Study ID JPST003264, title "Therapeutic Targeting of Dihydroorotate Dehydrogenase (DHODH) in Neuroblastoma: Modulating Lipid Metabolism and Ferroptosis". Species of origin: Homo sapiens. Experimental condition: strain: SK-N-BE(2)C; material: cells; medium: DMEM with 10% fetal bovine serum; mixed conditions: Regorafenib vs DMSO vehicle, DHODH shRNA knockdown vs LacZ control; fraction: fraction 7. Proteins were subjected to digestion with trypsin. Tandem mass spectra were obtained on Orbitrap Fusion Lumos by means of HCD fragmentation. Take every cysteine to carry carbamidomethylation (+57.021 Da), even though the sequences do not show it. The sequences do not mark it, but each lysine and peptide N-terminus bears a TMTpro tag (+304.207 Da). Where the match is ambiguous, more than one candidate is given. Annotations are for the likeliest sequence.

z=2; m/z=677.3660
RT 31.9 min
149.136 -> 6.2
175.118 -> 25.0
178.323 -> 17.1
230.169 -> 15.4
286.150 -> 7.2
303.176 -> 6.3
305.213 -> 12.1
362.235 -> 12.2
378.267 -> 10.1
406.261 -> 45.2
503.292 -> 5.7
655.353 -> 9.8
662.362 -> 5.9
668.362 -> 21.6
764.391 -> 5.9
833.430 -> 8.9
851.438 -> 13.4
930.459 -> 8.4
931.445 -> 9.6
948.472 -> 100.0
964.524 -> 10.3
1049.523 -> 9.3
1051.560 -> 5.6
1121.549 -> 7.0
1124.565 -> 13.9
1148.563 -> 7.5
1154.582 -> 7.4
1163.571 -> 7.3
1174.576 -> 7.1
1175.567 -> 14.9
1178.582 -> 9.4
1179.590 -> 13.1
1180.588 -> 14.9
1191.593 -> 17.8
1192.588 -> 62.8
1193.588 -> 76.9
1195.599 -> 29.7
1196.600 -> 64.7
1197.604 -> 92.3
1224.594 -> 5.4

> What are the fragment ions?
y9 948.47, b1 406.26, y1 175.12, p-18^2 668.36, b6 851.44, intact tag 305.21, b7 964.52, a1 378.27, y9-17 931.45, b6-18 833.43, y9-18 930.46, y2-17 286.15, y2 303.18, y7 764.39, y4 503.29, b8 1051.56

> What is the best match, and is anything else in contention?
TPSSSSLSQR [0.99]

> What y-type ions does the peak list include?
y1, y2, y4, y7 and y9.